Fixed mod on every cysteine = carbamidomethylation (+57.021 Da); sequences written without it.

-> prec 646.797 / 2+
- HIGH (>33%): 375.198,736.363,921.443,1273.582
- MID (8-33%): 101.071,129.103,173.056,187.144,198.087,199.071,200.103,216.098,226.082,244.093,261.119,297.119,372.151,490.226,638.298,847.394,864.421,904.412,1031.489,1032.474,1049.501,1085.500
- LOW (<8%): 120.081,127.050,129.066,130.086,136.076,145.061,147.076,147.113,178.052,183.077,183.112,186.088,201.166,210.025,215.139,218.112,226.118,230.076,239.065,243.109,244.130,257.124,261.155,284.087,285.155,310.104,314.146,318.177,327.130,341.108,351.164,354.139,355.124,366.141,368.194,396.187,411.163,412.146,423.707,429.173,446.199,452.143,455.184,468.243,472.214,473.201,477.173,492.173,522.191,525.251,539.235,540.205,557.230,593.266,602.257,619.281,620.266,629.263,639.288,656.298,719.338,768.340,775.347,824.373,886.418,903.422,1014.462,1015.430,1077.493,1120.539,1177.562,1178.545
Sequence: N[+0.9840]GAQGQVFDGGNK - 98%
Explained intensity: 68% | Bonds covered: 12 of 12 | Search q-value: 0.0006 | Precursor neutral mass: 1291.579 Da | Residues the ladder does not order: none
Identified fragments: 147.113 (y1 +K); 261.155 (y2 +N); 318.177 (y3 +G); 375.198 (y4 +G); 490.226 (y5 +D); 736.363 (y7 +VF); 864.421 (y8 +Q); 921.443 (y9 +G); 1049.501 (y10 +Q); 525.251 (y10^2); 1120.539 (y11 +A); 1177.562 (y12 +G); 173.056 (b2 +N[+0.9840]G); 244.093 (b3 +A); 372.151 (b4 +Q); 429.173 (b5 +G); 557.230 (b6 +Q); 656.298 (b7 +V); 129.103 (y1-H2O); 130.086 (y1-NH3); 244.130 (y2-NH3); 472.214 (y5-H2O); 473.201 (y5-NH3); 619.281 (y6-H2O); 620.266 (y6-NH3); 719.338 (y7-NH3); 847.394 (y8-NH3); 423.707 (y8-H2O^2); 904.412 (y9-NH3); 1031.489 (y10-H2O); 1032.474 (y10-NH3); 226.082 (b3-H2O); 354.139 (b4-H2O); 355.124 (b4-NH3); 411.163 (b5-H2O); 412.146 (b5-NH3); 540.205 (b6-NH3); 145.061 (a2); 216.098 (a3); 129.066 (int GA); 186.088 (int QG); 200.103 (int AQ); 230.076 (int DGG); 257.124 (int GAQ); 285.155 (int GQV); 314.146 (int QGQ); 101.071 (immonium Q); 120.081 (immonium F)

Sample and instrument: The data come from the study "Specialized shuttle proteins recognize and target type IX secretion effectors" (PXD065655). Species of origin: Flavobacterium johnsoniae. Recorded for this sample: strain: CJ1827 (streptomycin-resistant derivative of ATCC 17061); material: cell lysate; medium: Casitone Yeast Extract (CYE); extract: anti-GFP co-immunoprecipitation after DSSO cross-linking. Protein digestion was performed with trypsin. The instrument was Q Exactive Plus. The software merged each recognised isotope cluster into one peak at charge 1.